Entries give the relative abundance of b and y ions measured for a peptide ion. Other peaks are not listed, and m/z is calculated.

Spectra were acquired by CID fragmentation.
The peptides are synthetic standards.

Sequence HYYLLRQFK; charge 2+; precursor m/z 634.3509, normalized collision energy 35
294.181,2.4 y2
301.130,54.4 b2
346.216,0.7 y5++
422.240,3.3 y3
464.193,8.5 b3
484.290,3.5 y7++
487.764,11.6 b7++
561.298,35.3 b8++
565.821,37.9 y8++
577.277,13.8 b4
578.341,17.1 y4
690.361,7.0 b5
691.425,16.3 y5
804.509,26.4 y6
846.462,7.5 b6
967.572,100.0 y7
974.521,5.8 b7
1121.589,9.6 b8
1130.636,23.3 y8

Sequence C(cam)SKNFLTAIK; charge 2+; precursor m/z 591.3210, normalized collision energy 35
248.070,10.9 b2
260.197,29.7 y2
273.186,0.7 y5++
331.234,32.8 y3
375.684,6.1 b6++
376.165,12.7 b3
403.742,3.0 y7++
426.208,10.0 b7++
432.282,39.0 y4
461.726,17.2 b8++
467.790,58.3 y8++
490.208,9.3 b4
511.306,23.3 y9++
518.268,6.8 b9++
545.366,33.1 y5
637.276,11.0 b5
692.434,42.3 y6
750.360,23.2 b6
806.477,100.0 y7
851.408,16.7 b7
922.445,59.8 b8
934.572,36.0 y8
1021.604,4.0 y9
1035.529,57.5 b9

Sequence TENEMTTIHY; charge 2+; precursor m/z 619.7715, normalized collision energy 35
182.081,2.3 y1
231.098,34.5 b2
317.663,0.2 y5++
319.140,22.9 y2
345.140,7.2 b3
432.224,8.9 y3
447.705,0.3 y7++
474.183,21.1 b4
504.726,17.5 y8++
529.235,40.1 b9++
533.272,49.3 y4
569.248,3.4 y9++
605.224,16.7 b5
634.320,56.4 y5
706.271,13.9 b6
765.360,50.5 y6
807.319,4.0 b7
894.403,19.7 y7
920.403,3.7 b8
1008.445,100.0 y8
1057.462,3.5 b9
1137.488,0.4 y9

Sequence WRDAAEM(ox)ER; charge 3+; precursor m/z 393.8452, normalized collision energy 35
152.584,0.1 y2++
172.097,0.1 b2++
175.119,13.4 y1
226.102,11.5 y3++
229.611,1.7 b3++
265.130,13.6 b4++
290.623,29.8 y4++
300.648,69.8 b5++
304.162,32.7 y2
326.142,23.4 y5++
343.188,8.5 b2
361.661,2.2 y6++
365.169,59.2 b6++
419.174,1.5 y7++
438.687,22.8 b7++
451.197,100.0 y3
458.215,9.7 b3
497.225,40.8 y8++
503.208,5.9 b8++
529.252,27.7 b4
580.240,69.5 y4
600.289,38.8 b5
651.277,7.1 y5
722.314,0.6 y6
729.331,6.1 b6
837.341,0.2 y7
876.367,0.1 b7

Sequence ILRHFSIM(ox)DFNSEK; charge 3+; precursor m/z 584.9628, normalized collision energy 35
182.097,1.3 y3++
227.175,23.5 b2
239.119,1.1 y4++
276.155,6.8 y2
334.206,11.2 b5++
363.187,7.4 y3
370.167,1.7 y6++
377.722,41.6 b6++
383.277,16.2 b3
434.264,25.5 b7++
443.684,15.5 y7++
477.230,19.9 y4
500.226,77.5 y8++
507.781,37.9 b8++
520.335,41.9 b4
565.295,60.5 b9++
617.276,18.8 y10++
624.299,25.9 y5
638.829,9.7 b10++
667.404,20.1 b5
685.806,16.7 y11++
695.850,25.3 b11++
739.326,51.6 y6
739.366,51.6 b12++
754.436,29.2 b6
763.856,100.0 y12++
803.888,32.3 b13++
820.398,38.8 y13++
867.520,16.5 b7
886.361,53.6 y7
999.445,12.7 y8
1014.555,3.6 b8
1086.477,9.9 y9
1129.582,1.8 b9
1233.546,1.0 y10
1477.726,0.4 b12

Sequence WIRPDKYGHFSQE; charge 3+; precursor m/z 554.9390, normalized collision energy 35
276.119,3.9 y2
277.166,0.6 b4++
300.171,3.3 b2
324.143,0.5 y5++
334.679,1.1 b5++
363.151,5.1 y3
398.727,4.5 b6++
434.185,6.3 y7++
456.272,4.1 b3
480.259,8.6 b7++
498.233,9.8 y8++
508.769,2.9 b8++
510.219,7.3 y4
577.299,29.1 b9++
604.273,1.5 y10++
647.278,1.9 y5
650.833,36.1 b10++
668.352,13.5 b5
682.323,17.0 y11++
694.349,45.9 b11++
704.300,4.3 y6
738.865,12.9 y12++
758.378,100.0 b12++
796.446,8.6 b6
867.363,4.3 y7
959.510,0.2 b7
995.458,0.7 y8
1016.531,0.4 b8
1110.485,0.1 y9
1153.590,0.1 b9
1207.538,0.1 y10
1300.659,0.1 b10